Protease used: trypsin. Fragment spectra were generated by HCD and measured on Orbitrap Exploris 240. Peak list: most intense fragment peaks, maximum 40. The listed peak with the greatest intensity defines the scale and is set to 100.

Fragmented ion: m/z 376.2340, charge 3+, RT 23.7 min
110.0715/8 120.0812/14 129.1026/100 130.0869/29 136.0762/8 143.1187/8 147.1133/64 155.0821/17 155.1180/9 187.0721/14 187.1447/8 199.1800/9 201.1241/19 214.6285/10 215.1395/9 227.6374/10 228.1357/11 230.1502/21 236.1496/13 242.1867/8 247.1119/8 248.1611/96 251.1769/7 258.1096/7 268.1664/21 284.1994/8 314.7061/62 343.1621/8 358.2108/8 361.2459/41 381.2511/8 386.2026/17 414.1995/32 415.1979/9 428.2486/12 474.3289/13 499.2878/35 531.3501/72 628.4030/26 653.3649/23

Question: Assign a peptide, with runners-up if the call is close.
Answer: LKADAPGLITK
Conf.: secure, 99%

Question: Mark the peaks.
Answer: 129.1026 y_1-H2O | 130.0869 y_1-NH3 | 147.1133 y_1 | 155.0821 internal PG | 187.0721 internal AD | 187.1447 internal IT-CO | 214.6285 b_4 2+ | 215.1395 internal IT | 230.1502 y_2-H2O | 242.1867 b_2 | 248.1611 y_2 | 258.1096 internal ADA | 268.1664 internal PGL | 284.1994 internal GLI | 314.7061 y_6 2+ | 361.2459 y_3 | 381.2511 internal PGLI | 386.2026 internal KADA | 428.2486 b_4 | 474.3289 y_4 | 499.2878 b_5 | 531.3501 y_5 | 628.4030 y_6 | 653.3649 b_7

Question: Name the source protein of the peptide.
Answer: Allene oxide synthase, chloroplastic (CYP74A, Q96242), residues 235 to 245; number of other genes with the same peptide: 3.